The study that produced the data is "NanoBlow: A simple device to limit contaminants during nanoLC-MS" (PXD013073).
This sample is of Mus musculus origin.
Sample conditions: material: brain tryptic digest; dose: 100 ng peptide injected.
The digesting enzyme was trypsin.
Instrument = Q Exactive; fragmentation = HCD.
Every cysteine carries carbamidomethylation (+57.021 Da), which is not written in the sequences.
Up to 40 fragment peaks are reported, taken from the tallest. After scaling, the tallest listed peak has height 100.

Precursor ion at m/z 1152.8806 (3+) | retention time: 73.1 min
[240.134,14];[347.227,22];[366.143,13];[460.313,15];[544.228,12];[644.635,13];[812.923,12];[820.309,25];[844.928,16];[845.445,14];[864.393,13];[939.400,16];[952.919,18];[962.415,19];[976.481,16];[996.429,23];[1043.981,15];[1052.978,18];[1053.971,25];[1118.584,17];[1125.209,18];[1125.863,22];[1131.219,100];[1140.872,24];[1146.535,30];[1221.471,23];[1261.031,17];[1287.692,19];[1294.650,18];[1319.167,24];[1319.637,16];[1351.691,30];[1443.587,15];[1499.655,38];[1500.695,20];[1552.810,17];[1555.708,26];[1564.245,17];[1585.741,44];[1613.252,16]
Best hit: KEAESCDCLQGFQLTHSLGGGTGSGM[Oxidation]GTLLISK via the M+1 peak
Est. probability: 90%
Molecular formula: C143H235N41O52S3 | Bond coverage: 10 of 32 | Precursor neutral mass: 3455.620 Da (M+1 peak) | Order not fixed by the main ion series: K1-A3, E4-D7, C8-Q10, G11-T15, G20-L29, I31-K33
Matched peaks: 240.134 (b2-H2O) | 347.227 (y3) | 460.313 (y4) | 820.309 (b7) | 844.928 (y18++) | 952.919 (b16++) | 996.429 (b17++) | 1043.981 (b18-H2O++) | 1052.978 (b18++) | 1146.535 (prec-H2O+++) | 1221.471 (b10) | 1287.692 (y15-CH4SO) | 1294.650 (y14) | 1351.691 (y15) | 1555.708 (y30-NH3++) | 1564.245 (y30++)